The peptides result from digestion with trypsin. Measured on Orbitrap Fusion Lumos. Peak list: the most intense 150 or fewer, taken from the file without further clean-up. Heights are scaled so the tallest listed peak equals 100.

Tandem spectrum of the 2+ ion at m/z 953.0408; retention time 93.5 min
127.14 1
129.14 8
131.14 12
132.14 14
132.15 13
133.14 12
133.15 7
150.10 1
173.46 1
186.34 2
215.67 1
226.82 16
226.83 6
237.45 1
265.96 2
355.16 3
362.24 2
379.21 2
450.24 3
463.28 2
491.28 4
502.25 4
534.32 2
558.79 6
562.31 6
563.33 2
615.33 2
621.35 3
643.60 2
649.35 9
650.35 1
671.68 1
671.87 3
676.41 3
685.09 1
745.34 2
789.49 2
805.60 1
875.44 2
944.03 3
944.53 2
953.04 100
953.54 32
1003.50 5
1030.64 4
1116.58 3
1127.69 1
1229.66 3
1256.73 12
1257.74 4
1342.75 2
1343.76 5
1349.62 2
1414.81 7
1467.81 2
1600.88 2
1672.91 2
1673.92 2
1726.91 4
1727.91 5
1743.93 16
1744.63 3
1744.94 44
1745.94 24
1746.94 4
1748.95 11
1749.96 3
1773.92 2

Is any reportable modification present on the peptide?
Yes, it is modified: a TMTpro tag on the N-terminus.

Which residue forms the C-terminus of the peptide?
R, that is, arginine.

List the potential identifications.
  [+304.2071]-GEASPEQILLLAFGR - 99%

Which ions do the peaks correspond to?
379.21 = y(3), 450.24 = y(4), 563.33 = y(5), 676.41 = y(6), 789.49 = y(7), 1030.64 = y(9), 1256.73 = y(11), 1343.76 = y(12), 1414.81 = y(13), 362.24 = b(1), 491.28 = b(2), 562.31 = b(3), 649.35 = b(4), 875.44 = b(6), 1003.50 = b(7), 1116.58 = b(8), 1229.66 = b(9), 1342.75 = b(10), 1673.92 = b(13), 463.28 = a(2), 534.32 = a(3), 621.35 = a(4), 944.03 = precursor-H2O++, 953.04 = precursor++, 355.16 = int(PEQ), 129.14 = reporter ion, 131.14 = reporter ion, 132.14 = reporter ion, 132.15 = reporter ion, 133.14 = reporter ion, 133.15 = reporter ion, 650.35 = b(4) isotope, 953.54 = precursor++ isotope, 1257.74 = y(11) isotope

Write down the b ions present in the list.
b1, b2, b3, b4, b6, b7, b8, b9, b10 and b13.

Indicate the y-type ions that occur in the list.
y3, y4, y5, y6, y7, y9, y11, y12 and y13.

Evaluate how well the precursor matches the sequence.
The error is -1.1 ppm, given a calculated m/z of 953.0419.

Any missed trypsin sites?
No site was missed.